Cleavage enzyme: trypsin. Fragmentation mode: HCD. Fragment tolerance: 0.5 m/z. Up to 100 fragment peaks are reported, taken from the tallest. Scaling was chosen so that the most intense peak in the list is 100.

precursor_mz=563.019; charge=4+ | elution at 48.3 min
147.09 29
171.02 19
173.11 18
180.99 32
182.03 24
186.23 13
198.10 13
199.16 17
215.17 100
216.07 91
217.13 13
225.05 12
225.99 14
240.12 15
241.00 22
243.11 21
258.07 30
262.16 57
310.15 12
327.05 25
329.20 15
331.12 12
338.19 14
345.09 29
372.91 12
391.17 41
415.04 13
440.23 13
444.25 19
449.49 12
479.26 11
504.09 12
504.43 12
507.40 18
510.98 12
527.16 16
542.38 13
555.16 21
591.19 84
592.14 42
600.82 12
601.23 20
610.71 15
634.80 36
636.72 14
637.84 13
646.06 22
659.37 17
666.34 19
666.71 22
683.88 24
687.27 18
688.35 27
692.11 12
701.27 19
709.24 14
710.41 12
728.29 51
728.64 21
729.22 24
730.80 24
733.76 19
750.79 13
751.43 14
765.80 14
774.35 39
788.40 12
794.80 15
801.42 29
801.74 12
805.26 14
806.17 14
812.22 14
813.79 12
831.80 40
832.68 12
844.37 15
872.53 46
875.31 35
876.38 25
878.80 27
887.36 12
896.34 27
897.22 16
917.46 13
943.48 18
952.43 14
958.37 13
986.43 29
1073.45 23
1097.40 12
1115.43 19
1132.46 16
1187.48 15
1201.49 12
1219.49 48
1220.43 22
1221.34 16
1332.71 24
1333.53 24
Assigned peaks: 147.09: y1 | 215.17: a2 | 225.05: b2-H2O | 243.11: b2 | 262.16: y2 | 391.17: y3 | 504.09: y4 | 591.19: y5 | 592.14: y5 isotope | 610.71: y10++ | 666.71: y11++ | 728.29: y6 | 730.80: y12++ | 774.35: y13++ | 831.80: y14++ | 875.31: y7 | 876.38: y7 isotope | 896.34: y15++ | 917.46: b8 | 986.43: y8-H2O | 1132.46: y9 | 1219.49: y10 | 1220.43: y10 isotope
Potential peptides: {"IESQEN[Deamidated]SKLSQEFHSLEDK": 0.90}
Modifications: deamidation on N6
Molecular formula: C95H149N25O38
Measured neutral mass: 2248.047 Da